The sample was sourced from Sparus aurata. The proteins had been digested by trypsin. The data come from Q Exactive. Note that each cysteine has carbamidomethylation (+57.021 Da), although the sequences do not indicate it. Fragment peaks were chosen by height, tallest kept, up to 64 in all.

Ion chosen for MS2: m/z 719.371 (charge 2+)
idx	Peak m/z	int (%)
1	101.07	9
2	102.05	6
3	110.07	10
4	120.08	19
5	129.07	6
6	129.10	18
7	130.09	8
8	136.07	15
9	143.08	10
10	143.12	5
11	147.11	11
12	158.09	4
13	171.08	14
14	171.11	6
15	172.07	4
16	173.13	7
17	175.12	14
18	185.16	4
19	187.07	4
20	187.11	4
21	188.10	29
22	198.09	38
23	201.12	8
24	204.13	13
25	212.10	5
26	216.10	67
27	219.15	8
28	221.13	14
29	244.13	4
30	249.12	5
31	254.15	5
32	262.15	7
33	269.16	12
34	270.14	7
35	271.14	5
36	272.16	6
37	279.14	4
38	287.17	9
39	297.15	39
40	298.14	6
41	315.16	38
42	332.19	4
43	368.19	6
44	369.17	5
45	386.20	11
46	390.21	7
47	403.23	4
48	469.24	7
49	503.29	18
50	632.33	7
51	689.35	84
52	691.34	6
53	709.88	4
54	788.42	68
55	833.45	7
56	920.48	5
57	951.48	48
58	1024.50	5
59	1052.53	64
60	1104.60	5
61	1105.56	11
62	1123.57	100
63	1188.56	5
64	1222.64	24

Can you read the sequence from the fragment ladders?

Given a precursor m/z of 719.371 and a charge of 2+, the neutral mass equals 1436.727 Da.

Reading from the C-terminal end, the y series starts at water plus a proton (19.018):
y1 175.12: +156.10 = R
y2 262.15: +87.03 = S
y3 390.21: +128.06 = Q
y4 503.29: +113.08 = L/I
y5 632.33: +129.04 = E
y6 689.35: +57.02 = G
y7 788.42: +99.07 = V
y8 951.48: +163.06 = Y
y9 1052.53: +101.05 = T
y10 1123.57: +71.04 = A
y11 1222.64: +99.07 = V
From the end of the y ladder to the whole peptide (MH+): 215.09 = a gap (could be N + T, or Q + S, in either order)

b series, read from the N-terminus, starting from a proton (1.007):
b2 216.10: +215.09 = a gap (could be N + T, or Q + S, in either order)
b3 315.16: +99.06 = V
b4 386.20: +71.04 = A

These steps get as far as <gap 215.09>VATYVGELQSR, leaving the gaps open. I and L are not distinguished.

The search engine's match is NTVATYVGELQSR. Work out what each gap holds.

215.09: NT, 215.091 by calculation
The peptide's calculated mass is 1436.726 Da.

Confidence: secure
Peak assignments: 175.12 y1 | 262.15 y2 | 390.21 y3 | 503.29 y4 | 632.33 y5 | 689.35 y6 | 788.42 y7 | 951.48 y8 | 1052.53 y9 | 1123.57 y10 | 1222.64 y11 | 216.10 b2 | 315.16 b3 | 386.20 b4 | 158.09 y1-NH3 | 1105.56 y10-H2O | 198.09 b2-H2O | 297.15 b3-H2O | 298.14 b3-NH3 | 368.19 b4-H2O | 369.17 b4-NH3 | 469.24 b5-H2O | 188.10 a2 | 287.17 a3 | 143.12 internal-VA-CO | 171.11 internal-VA | 173.13 internal-TV-CO | 187.07 internal-GE | 201.12 internal-TV | 254.15 internal-TVA-H2O | 272.16 internal-TVA | 101.07 Q immonium | 102.05 E immonium | 136.07 Y immonium